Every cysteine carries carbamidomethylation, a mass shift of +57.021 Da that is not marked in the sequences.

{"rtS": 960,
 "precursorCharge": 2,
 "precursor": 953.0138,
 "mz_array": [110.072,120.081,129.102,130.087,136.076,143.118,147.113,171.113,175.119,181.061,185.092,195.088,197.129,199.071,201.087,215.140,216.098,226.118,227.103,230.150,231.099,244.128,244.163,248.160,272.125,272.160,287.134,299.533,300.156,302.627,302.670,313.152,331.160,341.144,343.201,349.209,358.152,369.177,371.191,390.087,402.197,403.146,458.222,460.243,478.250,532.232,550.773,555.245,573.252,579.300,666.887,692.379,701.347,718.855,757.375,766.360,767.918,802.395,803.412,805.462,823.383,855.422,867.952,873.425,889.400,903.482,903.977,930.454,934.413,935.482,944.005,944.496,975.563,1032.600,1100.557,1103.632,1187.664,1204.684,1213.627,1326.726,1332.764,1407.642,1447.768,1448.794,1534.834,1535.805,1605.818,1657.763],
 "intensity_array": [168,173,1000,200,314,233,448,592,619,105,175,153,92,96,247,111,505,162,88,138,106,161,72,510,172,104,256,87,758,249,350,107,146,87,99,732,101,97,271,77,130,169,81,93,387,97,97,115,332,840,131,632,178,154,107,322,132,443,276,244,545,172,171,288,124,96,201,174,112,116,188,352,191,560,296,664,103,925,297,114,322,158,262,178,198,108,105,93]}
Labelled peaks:
- 147.113: y1 +K
- 248.160: y2 +T
- 349.209: y3 +T
- 478.250: y4 +E
- 579.300: y5 +T
- 692.379: y6 +L
- 805.462: y7 +I
- 975.563: y9 +GL
- 1032.600: y10 +G
- 1103.632: y11 +A
- 1204.684: y12 +T
- 1332.764: y13 +K
- 666.887: y13++
- 1534.834: y15 +SD
- 767.918: y15++
- 867.952: y17++ +EA
- 903.482: y18++ +A
- 171.113: b2 +VA
- 300.156: b3 +E
- 371.191: b4 +A
- 458.222: b5 +S
- 573.252: b6 +D
- 701.347: b7 +K
- 802.395: b8 +T
- 873.425: b9 +A
- 930.454: b10 +G
- 1100.557: b12 +GL
- 550.773: b12++
- 1213.627: b13 +I
- 1326.726: b14 +L
- 129.102: y1-H2O
- 130.087: y1-NH3
- 230.150: y2-H2O
- 460.243: y4-H2O
- 1187.664: y12-NH3
- 555.245: b6-H2O
- 855.422: b9-H2O
- 143.118: a2
- 272.160: a3
- 944.005: p-H2O++
- 944.496: p-NH3++
- 197.129: internal LT-H2O
- 201.087: internal AE
- 215.140: internal LT
- 231.099: internal TE
- 244.128: internal DK
- 272.125: internal AEA
- 287.134: internal TAGG
- 313.152: internal SDK-H2O
- 331.160: internal SDK
- 402.197: internal ASDK
- 403.146: internal EASD
- 903.977: y18++ M+1
Peptide call: VAEASDKTAGGLILTETTK
How sure: 99%
Mods: none; Molecular formula: C81H141N21O31; Theoretical neutral mass: 1904.0102 Da; Precursor error: +1.5 ppm; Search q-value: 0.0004; Source protein: 20 kDa chaperonin, chloroplastic (LOC100837856, I1H026); Position in protein: 165-183; Species: Brachypodium distachyon; Precursor neutral mass: 1904.013 Da

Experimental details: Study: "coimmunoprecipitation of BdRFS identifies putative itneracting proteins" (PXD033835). The sample originates from Brachypodium distachyon. Sample conditions: material: leaf; health: healthy; extract: co-immunoprecipitation eluate, in-gel trypsin digest. Protein cleavage by trypsin. The measurements used Q Exactive HF as the mass spectrometer and HCD for fragmentation.